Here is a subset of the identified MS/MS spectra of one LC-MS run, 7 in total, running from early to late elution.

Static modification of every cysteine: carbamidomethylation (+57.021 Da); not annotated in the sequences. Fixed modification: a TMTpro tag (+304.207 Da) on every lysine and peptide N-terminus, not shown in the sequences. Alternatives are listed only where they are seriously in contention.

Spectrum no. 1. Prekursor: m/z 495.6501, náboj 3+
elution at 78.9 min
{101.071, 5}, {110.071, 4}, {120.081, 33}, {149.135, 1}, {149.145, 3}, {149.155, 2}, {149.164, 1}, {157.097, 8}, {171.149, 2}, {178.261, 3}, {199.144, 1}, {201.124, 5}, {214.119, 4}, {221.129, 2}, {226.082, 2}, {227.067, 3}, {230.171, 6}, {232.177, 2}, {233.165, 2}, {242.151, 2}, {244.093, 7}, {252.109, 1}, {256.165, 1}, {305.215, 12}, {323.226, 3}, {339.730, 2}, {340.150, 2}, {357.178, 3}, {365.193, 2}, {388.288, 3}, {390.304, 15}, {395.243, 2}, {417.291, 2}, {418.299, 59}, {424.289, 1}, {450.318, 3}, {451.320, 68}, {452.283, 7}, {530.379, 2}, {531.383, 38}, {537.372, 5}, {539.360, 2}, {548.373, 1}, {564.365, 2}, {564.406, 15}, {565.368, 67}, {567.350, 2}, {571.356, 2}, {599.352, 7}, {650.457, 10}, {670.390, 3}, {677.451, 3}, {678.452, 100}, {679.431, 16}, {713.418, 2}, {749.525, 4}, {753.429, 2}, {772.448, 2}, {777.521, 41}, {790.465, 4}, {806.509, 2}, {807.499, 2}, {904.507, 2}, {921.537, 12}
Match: IFLQDIK
ID confidence: firm
PTMs: only the fixed ones | Explained intensity: 69% | Backbone bonds with an ion: 6 of 6 | Protein match: Ferritin heavy chain (Fth1, P09528) | Location: 81-87
Labelled peaks:
{101.071, 5} imm(Q), {110.071, 4} ?, {120.081, 33} imm(F), {149.135, 1} ?, {149.145, 3} ?, {149.155, 2} ?, {149.164, 1} ?, {157.097, 8} ?, {171.149, 2} ?, {178.261, 3} ?, {199.144, 1} ?, {201.124, 5} ?, {214.119, 4} ?, {221.129, 2} ?, {226.082, 2} ?, {227.067, 3} ?, {230.171, 6} ?, {232.177, 2} ?, {233.165, 2} ?, {242.151, 2} int(LQ), {244.093, 7} int(QD), {252.109, 1} ?, {256.165, 1} ?, {305.215, 12} intact tag, {323.226, 3} ?, {339.730, 2} ?, {340.150, 2} ?, {357.178, 3} int(LQD), {365.193, 2} ?, {388.288, 3} ?, {390.304, 15} a1+, {395.243, 2} y4-H2O++, {417.291, 2} ?, {418.299, 59} b1+, {424.289, 1} ?, {450.318, 3} ?, {451.320, 68} y1+, {452.283, 7} ?, {530.379, 2} ?, {531.383, 38} ?, {537.372, 5} a2+, {539.360, 2} ?, {548.373, 1} ?, {564.365, 2} ?, {564.406, 15} y2+, {565.368, 67} b2+, {567.350, 2} ?, {571.356, 2} ?, {599.352, 7} ?, {650.457, 10} a3+, {670.390, 3} ?, {677.451, 3} ?, {678.452, 100} b3+, {679.431, 16} y3+, {713.418, 2} ?, {749.525, 4} ?, {753.429, 2} ?, {772.448, 2} ?, {777.521, 41} ?, {790.465, 4} y4-NH3+, {806.509, 2} b4+, {807.499, 2} ?, {904.507, 2} b5-NH3+, {921.537, 12} b5+

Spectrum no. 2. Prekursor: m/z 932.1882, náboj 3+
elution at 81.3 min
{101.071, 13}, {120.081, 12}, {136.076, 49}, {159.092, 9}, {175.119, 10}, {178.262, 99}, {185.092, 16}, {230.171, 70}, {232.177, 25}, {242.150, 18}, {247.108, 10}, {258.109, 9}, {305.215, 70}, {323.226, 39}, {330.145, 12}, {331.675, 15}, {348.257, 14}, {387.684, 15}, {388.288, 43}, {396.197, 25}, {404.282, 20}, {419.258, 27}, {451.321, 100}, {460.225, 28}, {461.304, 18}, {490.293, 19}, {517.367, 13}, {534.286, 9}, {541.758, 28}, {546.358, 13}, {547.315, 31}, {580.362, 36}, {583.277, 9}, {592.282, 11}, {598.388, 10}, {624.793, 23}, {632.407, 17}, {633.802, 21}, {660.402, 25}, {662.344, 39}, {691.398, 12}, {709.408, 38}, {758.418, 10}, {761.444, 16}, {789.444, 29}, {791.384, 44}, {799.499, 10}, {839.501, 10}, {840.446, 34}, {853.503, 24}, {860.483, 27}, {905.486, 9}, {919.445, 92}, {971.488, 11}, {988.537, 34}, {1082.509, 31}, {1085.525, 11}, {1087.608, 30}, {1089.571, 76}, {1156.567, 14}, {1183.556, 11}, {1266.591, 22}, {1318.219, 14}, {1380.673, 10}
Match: NAGIEAQVWKPSFCFK
ID confidence: firm
PTMs: only the fixed ones | Explained intensity: 36% | Backbone bonds with an ion: 14 of 15 | Protein match: Synaptopodin (Synpo, Q8CC35) | Location: 914-929
Labelled peaks:
{101.071, 13} imm(Q), {120.081, 12} imm(F), {136.076, 49} ?, {159.092, 9} imm(W), {175.119, 10} ?, {178.262, 99} ?, {185.092, 16} ?, {230.171, 70} ?, {232.177, 25} ?, {242.150, 18} int(AGI), {247.108, 10} ?, {258.109, 9} ?, {305.215, 70} intact tag, {323.226, 39} ?, {330.145, 12} ?, {331.675, 15} ?, {348.257, 14} ?, {387.684, 15} ?, {388.288, 43} ?, {396.197, 25} ?, {404.282, 20} ?, {419.258, 27} b1+, {451.321, 100} y1+, {460.225, 28} ?, {461.304, 18} ?, {490.293, 19} b2+, {517.367, 13} ?, {534.286, 9} ?, {541.758, 28} ?, {546.358, 13} ?, {547.315, 31} b3+, {580.362, 36} ?, {583.277, 9} ?, {592.282, 11} ?, {598.388, 10} y2+, {624.793, 23} ?, {632.407, 17} a4+, {633.802, 21} ?, {660.402, 25} b4+, {662.344, 39} ?, {691.398, 12} ?, {709.408, 38} ?, {758.418, 10} y3+, {761.444, 16} y7++, {789.444, 29} b5+, {791.384, 44} ?, {799.499, 10} ?, {839.501, 10} ?, {840.446, 34} ?, {853.503, 24} b10++, {860.483, 27} b6+, {905.486, 9} y4+, {919.445, 92} ?, {971.488, 11} ?, {988.537, 34} b7+, {1082.509, 31} ?, {1085.525, 11} ?, {1087.608, 30} b8+, {1089.571, 76} y6+, {1156.567, 14} ?, {1183.556, 11} ?, {1266.591, 22} ?, {1318.219, 14} ?, {1380.673, 10} ?
Probable second peptide in the scan: DNQEQYTTIQIANMMEEK [z=3] - b2+ 534.286, y2+ 580.362, b3+ 662.344, y3+ 709.408, b4+ 791.384, y4+ 840.446, b5+ 919.445, y5+ 971.488, b6+ 1082.509, y6+ 1085.525, y7+ 1156.567, b7+ 1183.556

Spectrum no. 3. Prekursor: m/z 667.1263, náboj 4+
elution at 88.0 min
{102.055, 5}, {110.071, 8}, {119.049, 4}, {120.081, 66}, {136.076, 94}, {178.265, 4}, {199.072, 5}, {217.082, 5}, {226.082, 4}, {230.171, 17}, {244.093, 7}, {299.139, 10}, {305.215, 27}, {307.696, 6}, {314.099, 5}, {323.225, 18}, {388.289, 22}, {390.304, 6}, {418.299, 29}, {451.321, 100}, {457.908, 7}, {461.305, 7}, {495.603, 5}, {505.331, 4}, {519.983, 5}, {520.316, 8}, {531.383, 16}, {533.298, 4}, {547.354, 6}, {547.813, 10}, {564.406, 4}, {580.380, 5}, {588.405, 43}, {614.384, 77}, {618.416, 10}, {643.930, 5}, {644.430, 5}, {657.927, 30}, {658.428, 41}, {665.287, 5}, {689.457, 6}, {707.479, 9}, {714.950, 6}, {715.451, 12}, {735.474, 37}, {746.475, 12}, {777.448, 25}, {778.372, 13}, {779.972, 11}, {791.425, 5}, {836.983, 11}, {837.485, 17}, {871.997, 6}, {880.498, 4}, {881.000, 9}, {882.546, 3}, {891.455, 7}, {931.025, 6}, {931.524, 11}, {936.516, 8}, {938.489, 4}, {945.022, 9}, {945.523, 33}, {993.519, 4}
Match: LLGFFKNEDSEYYK
ID confidence: firm
PTMs: only the fixed ones | Explained intensity: 70% | Backbone bonds with an ion: 12 of 13 | Protein match: Calsequestrin-2 (Casq2, O09161) | Location: 167-180
Labelled peaks:
{102.055, 5} imm(E), {110.071, 8} ?, {119.049, 4} ?, {120.081, 66} imm(F), {136.076, 94} imm(Y), {178.265, 4} ?, {199.072, 5} int(SE-H2O), {217.082, 5} int(SE), {226.082, 4} int(NE-H2O), {230.171, 17} ?, {244.093, 7} int(NE), {299.139, 10} ?, {305.215, 27} intact tag, {307.696, 6} y2++, {314.099, 5} ?, {323.225, 18} ?, {388.289, 22} ?, {390.304, 6} a1+, {418.299, 29} b1+, {451.321, 100} y1+, {457.908, 7} ?, {461.305, 7} ?, {495.603, 5} ?, {505.331, 4} ?, {519.983, 5} ?, {520.316, 8} ?, {531.383, 16} b2+, {533.298, 4} ?, {547.354, 6} int(KN), {547.813, 10} ?, {564.406, 4} ?, {580.380, 5} int(FK), {588.405, 43} b3+, {614.384, 77} y2+, {618.416, 10} ?, {643.930, 5} ?, {644.430, 5} ?, {657.927, 30} b6++, {658.428, 41} b6++ M+1, {665.287, 5} ?, {689.457, 6} ?, {707.479, 9} a4+, {714.950, 6} b7++, {715.451, 12} ?, {735.474, 37} b4+, {746.475, 12} ?, {777.448, 25} y3+, {778.372, 13} ?, {779.972, 11} ?, {791.425, 5} int(KNED), {836.983, 11} b9++, {837.485, 17} b9++ M+1, {871.997, 6} ?, {880.498, 4} b10++, {881.000, 9} ?, {882.546, 3} b5+, {891.455, 7} ?, {931.025, 6} ?, {931.524, 11} ?, {936.516, 8} ?, {938.489, 4} ?, {945.022, 9} b11++, {945.523, 33} ?, {993.519, 4} y5+

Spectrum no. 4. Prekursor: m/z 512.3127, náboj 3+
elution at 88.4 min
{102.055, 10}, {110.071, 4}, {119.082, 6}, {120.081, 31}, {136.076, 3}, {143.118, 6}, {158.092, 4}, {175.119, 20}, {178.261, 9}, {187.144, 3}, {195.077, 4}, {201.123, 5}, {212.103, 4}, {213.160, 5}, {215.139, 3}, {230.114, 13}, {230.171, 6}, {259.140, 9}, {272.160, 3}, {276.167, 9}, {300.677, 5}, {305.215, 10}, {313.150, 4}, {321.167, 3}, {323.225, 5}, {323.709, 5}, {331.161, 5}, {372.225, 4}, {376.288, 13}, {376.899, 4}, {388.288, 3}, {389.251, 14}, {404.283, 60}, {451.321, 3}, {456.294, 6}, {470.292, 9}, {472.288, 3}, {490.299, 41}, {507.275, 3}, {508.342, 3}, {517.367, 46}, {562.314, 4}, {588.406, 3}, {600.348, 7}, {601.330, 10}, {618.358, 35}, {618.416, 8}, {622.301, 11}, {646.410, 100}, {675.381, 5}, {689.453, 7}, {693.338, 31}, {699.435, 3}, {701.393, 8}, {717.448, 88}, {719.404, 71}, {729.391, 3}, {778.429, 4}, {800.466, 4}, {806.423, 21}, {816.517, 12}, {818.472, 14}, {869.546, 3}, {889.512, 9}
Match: VLEAVTQTLTR
ID confidence: good
PTMs: only the fixed ones | Explained intensity: 77% | Backbone bonds with an ion: 10 of 10 | Protein match: Ectonucleoside triphosphate diphosphohydrolase 2 (Entpd2, O55026) | Location: 139-149
Labelled peaks:
{102.055, 10} imm(E), {110.071, 4} ?, {119.082, 6} ?, {120.081, 31} ?, {136.076, 3} ?, {143.118, 6} ?, {158.092, 4} y1-NH3+, {175.119, 20} y1+, {178.261, 9} ?, {187.144, 3} int(TL-CO), {195.077, 4} ?, {201.123, 5} int(VT), {212.103, 4} int(TQ-H2O), {213.160, 5} ?, {215.139, 3} int(TL), {230.114, 13} int(TQ), {230.171, 6} ?, {259.140, 9} y2-NH3+, {272.160, 3} int(AVT), {276.167, 9} y2+, {300.677, 5} y5-H2O++, {305.215, 10} intact tag, {313.150, 4} int(TQT-H2O), {321.167, 3} ?, {323.225, 5} ?, {323.709, 5} ?, {331.161, 5} int(TQT), {372.225, 4} y3-NH3+, {376.288, 13} a1+, {376.899, 4} ?, {388.288, 3} ?, {389.251, 14} y3+, {404.283, 60} b1+, {451.321, 3} ?, {456.294, 6} ?, {470.292, 9} ?, {472.288, 3} y4-H2O+, {490.299, 41} y4+, {507.275, 3} ?, {508.342, 3} ?, {517.367, 46} b2+, {562.314, 4} ?, {588.406, 3} ?, {600.348, 7} y5-H2O+, {601.330, 10} y5-NH3+, {618.358, 35} y5+, {618.416, 8} a3+, {622.301, 11} ?, {646.410, 100} b3+, {675.381, 5} ?, {689.453, 7} a4+, {693.338, 31} ?, {699.435, 3} b4-H2O+, {701.393, 8} y6-H2O+, {717.448, 88} b4+, {719.404, 71} y6+, {729.391, 3} ?, {778.429, 4} ?, {800.466, 4} y7-H2O+, {806.423, 21} ?, {816.517, 12} b5+, {818.472, 14} y7+, {869.546, 3} ?, {889.512, 9} y8+

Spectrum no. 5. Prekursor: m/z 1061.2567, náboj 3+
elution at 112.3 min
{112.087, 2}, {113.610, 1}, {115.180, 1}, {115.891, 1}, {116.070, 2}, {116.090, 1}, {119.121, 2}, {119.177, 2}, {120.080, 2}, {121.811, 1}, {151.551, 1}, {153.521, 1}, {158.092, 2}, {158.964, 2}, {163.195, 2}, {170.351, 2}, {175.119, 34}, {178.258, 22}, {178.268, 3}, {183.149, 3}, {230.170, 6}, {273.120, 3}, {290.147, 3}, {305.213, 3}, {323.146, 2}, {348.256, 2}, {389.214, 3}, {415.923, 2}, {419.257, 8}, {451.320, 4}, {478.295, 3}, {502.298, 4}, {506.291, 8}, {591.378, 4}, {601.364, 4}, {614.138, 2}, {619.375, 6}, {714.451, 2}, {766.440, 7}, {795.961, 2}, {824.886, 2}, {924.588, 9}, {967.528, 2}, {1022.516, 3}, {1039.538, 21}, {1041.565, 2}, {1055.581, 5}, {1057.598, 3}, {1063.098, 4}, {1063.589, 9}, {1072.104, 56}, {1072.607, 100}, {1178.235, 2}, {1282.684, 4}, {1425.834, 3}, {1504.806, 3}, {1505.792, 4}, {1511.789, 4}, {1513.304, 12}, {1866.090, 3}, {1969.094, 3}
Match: NSLFTGDPLGTGQFSFQRPLLVLVDR
ID confidence: good
PTMs: only the fixed ones | Explained intensity: 74% | Backbone bonds with an ion: 12 of 25 | Protein match: Sec1 family domain-containing protein 1 (Scfd1, Q8BRF7) | Location: 235-260
Labelled peaks:
{112.087, 2} imm(R-NH3), {113.610, 1} ?, {115.180, 1} ?, {115.891, 1} ?, {116.070, 2} ?, {116.090, 1} ?, {119.121, 2} ?, {119.177, 2} ?, {120.080, 2} imm(F), {121.811, 1} ?, {151.551, 1} ?, {153.521, 1} ?, {158.092, 2} y1-NH3+, {158.964, 2} ?, {163.195, 2} ?, {170.351, 2} ?, {175.119, 34} y1+, {178.258, 22} ?, {178.268, 3} ?, {183.149, 3} ?, {230.170, 6} ?, {273.120, 3} y2-NH3+, {290.147, 3} y2+, {305.213, 3} intact tag, {323.146, 2} ?, {348.256, 2} ?, {389.214, 3} y3+, {415.923, 2} ?, {419.257, 8} b1+, {451.320, 4} ?, {478.295, 3} a2+, {502.298, 4} y4+, {506.291, 8} b2+, {591.378, 4} a3+, {601.364, 4} y5+, {614.138, 2} ?, {619.375, 6} b3+, {714.451, 2} y6+, {766.440, 7} b4+, {795.961, 2} ?, {824.886, 2} ?, {924.588, 9} y8+, {967.528, 2} ?, {1022.516, 3} b7-NH3+, {1039.538, 21} b7+, {1041.565, 2} ?, {1055.581, 5} prec-NH3+++, {1057.598, 3} ?, {1063.098, 4} y19-H2O++, {1063.589, 9} y19-NH3++, {1072.104, 56} y19++, {1072.607, 100} y19++ M+1, {1178.235, 2} ?, {1282.684, 4} b21-NH3++, {1425.834, 3} y12-NH3+, {1504.806, 3} ?, {1505.792, 4} ?, {1511.789, 4} ?, {1513.304, 12} ?, {1866.090, 3} ?, {1969.094, 3} ?

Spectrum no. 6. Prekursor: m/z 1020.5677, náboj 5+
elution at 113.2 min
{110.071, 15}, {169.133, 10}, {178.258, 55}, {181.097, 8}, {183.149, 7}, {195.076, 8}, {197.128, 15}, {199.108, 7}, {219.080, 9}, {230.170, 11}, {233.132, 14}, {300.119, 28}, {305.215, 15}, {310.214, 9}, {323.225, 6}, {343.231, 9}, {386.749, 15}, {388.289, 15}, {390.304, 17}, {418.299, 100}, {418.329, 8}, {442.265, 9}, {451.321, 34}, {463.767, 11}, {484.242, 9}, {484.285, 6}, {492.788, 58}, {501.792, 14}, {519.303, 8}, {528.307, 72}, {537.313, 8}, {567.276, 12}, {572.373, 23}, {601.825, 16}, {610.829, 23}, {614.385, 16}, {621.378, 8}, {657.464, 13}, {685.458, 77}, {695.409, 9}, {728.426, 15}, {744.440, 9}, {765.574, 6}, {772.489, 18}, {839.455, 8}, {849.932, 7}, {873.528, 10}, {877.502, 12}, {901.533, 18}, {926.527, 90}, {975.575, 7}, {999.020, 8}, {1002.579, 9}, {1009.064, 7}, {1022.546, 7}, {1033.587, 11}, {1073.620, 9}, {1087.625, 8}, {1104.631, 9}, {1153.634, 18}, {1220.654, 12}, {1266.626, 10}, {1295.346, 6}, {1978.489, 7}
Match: LPGISETAM[+15.9949]IFAGVDVTKEPIPVLPTVHYNMGGIPTNYK
ID confidence: good
PTMs: oxidation on M9 | Explained intensity: 50% | Backbone bonds with an ion: 13 of 38 | Protein match: Succinate dehydrogenase [ubiquinone] flavoprotein subunit, mitochondrial (Sdha, Q8K2B3) | Location: 380-418
Labelled peaks:
{110.071, 15} imm(H), {169.133, 10} int(PV-CO), {178.258, 55} ?, {181.097, 8} int(PT-H2O), {183.149, 7} ?, {195.076, 8} ?, {197.128, 15} int(PV), {199.108, 7} int(PT), {219.080, 9} int(AM[+15.9949]), {230.170, 11} ?, {233.132, 14} ?, {300.119, 28} ?, {305.215, 15} intact tag, {310.214, 9} int(IPV), {323.225, 6} ?, {343.231, 9} ?, {386.749, 15} ?, {388.289, 15} ?, {390.304, 17} a1+, {418.299, 100} b1+, {418.329, 8} ?, {442.265, 9} ?, {451.321, 34} y1+, {463.767, 11} y5++, {484.242, 9} int(PGISE), {484.285, 6} ?, {492.788, 58} ?, {501.792, 14} ?, {519.303, 8} ?, {528.307, 72} ?, {537.313, 8} ?, {567.276, 12} ?, {572.373, 23} b3+, {601.825, 16} ?, {610.829, 23} ?, {614.385, 16} y2+, {621.378, 8} ?, {657.464, 13} a4+, {685.458, 77} b4+, {695.409, 9} ?, {728.426, 15} y3+, {744.440, 9} ?, {765.574, 6} ?, {772.489, 18} b5+, {839.455, 8} ?, {849.932, 7} y12++, {873.528, 10} ?, {877.502, 12} ?, {901.533, 18} b6+, {926.527, 90} y5+, {975.575, 7} ?, {999.020, 8} ?, {1002.579, 9} b7+, {1009.064, 7} ?, {1022.546, 7} ?, {1033.587, 11} ?, {1073.620, 9} b8+, {1087.625, 8} ?, {1104.631, 9} ?, {1153.634, 18} ?, {1220.654, 12} b9+, {1266.626, 10} ?, {1295.346, 6} ?, {1978.489, 7} ?

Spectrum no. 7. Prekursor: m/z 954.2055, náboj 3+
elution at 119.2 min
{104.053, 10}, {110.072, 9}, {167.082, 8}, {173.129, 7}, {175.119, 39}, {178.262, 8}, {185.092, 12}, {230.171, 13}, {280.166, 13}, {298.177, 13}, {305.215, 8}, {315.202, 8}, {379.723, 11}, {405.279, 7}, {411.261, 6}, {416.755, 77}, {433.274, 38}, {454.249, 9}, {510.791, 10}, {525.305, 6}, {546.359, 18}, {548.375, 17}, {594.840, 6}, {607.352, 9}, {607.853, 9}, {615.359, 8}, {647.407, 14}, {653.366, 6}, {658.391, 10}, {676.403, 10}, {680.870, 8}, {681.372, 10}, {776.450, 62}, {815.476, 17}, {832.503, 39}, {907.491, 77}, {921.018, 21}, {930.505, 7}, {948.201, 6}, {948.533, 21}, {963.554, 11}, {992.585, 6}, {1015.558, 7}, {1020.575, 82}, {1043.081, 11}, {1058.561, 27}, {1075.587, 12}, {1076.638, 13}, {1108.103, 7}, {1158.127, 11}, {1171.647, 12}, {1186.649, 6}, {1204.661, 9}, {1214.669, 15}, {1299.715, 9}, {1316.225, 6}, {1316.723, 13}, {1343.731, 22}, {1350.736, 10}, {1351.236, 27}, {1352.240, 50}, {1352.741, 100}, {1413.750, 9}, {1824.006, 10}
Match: QLTEMLPSILNQLGADSLTSLRR
ID confidence: firm
PTMs: only the fixed ones | Explained intensity: 65% | Backbone bonds with an ion: 12 of 22 | Protein match: Transcription factor BTF3 (Btf3, Q64152) | Location: 140-162
Labelled peaks:
{104.053, 10} imm(M), {110.072, 9} ?, {167.082, 8} int(PS-H2O), {173.129, 7} ?, {175.119, 39} y1+, {178.262, 8} ?, {185.092, 12} int(PS), {230.171, 13} ?, {280.166, 13} int(LPS-H2O), {298.177, 13} int(LPS), {305.215, 8} intact tag, {315.202, 8} ?, {379.723, 11} ?, {405.279, 7} a1+, {411.261, 6} int(LPSI), {416.755, 77} y7++, {433.274, 38} b1+, {454.249, 9} ?, {510.791, 10} ?, {525.305, 6} int(PSILN), {546.359, 18} b2+, {548.375, 17} ?, {594.840, 6} y11++, {607.352, 9} ?, {607.853, 9} ?, {615.359, 8} y5-NH3+, {647.407, 14} b3+, {653.366, 6} int(PSILNQ), {658.391, 10} ?, {676.403, 10} ?, {680.870, 8} ?, {681.372, 10} ?, {776.450, 62} b4+, {815.476, 17} y7-NH3+, {832.503, 39} y7+, {907.491, 77} b5+, {921.018, 21} y17++, {930.505, 7} y8-NH3+, {948.201, 6} prec-H2O+++, {948.533, 21} prec-NH3+++, {963.554, 11} ?, {992.585, 6} a6+, {1015.558, 7} ?, {1020.575, 82} b6+, {1043.081, 11} y19++, {1058.561, 27} y10-NH3+, {1075.587, 12} y10+, {1076.638, 13} ?, {1108.103, 7} ?, {1158.127, 11} y21++, {1171.647, 12} y11-NH3+, {1186.649, 6} b8-H2O+, {1204.661, 9} b8+, {1214.669, 15} y22++, {1299.715, 9} ?, {1316.225, 6} ?, {1316.723, 13} y12+, {1343.731, 22} ?, {1350.736, 10} ?, {1351.236, 27} ?, {1352.240, 50} ?, {1352.741, 100} ?, {1413.750, 9} y13-NH3+, {1824.006, 10} y17-NH3+

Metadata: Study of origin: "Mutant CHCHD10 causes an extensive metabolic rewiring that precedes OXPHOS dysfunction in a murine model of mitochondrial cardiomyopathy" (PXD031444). Organism: Mus musculus. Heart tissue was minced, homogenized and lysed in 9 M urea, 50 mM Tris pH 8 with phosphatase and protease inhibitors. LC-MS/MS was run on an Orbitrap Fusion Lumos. Recorded for this sample: material: heart. The peptides result from digestion with trypsin. Fragmentation by HCD; spectra measured on Orbitrap Fusion Lumos.